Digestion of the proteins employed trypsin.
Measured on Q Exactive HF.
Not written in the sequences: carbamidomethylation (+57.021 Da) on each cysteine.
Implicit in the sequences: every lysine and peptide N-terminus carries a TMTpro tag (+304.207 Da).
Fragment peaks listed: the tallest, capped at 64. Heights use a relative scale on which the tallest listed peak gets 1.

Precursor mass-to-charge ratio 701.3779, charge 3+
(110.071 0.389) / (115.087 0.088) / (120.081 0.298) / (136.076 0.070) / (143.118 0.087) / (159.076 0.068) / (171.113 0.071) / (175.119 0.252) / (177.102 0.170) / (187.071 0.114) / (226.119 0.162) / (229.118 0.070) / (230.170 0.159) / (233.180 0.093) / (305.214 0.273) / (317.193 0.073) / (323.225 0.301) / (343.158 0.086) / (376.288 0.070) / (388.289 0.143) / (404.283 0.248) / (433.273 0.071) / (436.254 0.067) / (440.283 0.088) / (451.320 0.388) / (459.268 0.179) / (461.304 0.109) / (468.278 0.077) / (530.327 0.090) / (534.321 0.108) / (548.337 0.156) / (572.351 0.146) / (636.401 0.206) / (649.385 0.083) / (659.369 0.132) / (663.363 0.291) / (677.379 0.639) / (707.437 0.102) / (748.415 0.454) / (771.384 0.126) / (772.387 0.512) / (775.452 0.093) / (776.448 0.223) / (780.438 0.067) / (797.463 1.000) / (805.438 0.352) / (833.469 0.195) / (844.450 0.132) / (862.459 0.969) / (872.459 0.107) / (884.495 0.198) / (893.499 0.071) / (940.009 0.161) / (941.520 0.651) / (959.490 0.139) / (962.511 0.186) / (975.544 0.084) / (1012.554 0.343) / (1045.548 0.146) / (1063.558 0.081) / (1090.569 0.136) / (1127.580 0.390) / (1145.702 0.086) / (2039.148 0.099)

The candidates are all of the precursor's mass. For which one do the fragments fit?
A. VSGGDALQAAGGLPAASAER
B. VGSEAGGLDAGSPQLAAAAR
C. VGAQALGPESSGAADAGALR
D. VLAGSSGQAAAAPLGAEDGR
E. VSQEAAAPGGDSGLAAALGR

Option B: VGSEAGGLDAGSPQLAAAAR.

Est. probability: 99%
Peak identities:
175.119: y1
317.193: y3
459.268: y5
572.351: y6
797.463: y8
884.495: y9
941.520: y10
1012.554: y11
1127.580: y12
404.283: b1
461.304: b2
548.337: b3
677.379: b4
748.415: b5
805.438: b6
862.459: b7
975.544: b8
1090.569: b9
780.438: y8-NH3
530.327: b3-H2O
659.369: b4-H2O
844.450: b7-H2O
376.288: a1
649.385: a4
143.118: internal GL-CO
159.076: internal DA-CO
171.113: internal GL
187.071: internal DA
226.119: internal PQ
229.118: internal LD
305.214: tag ion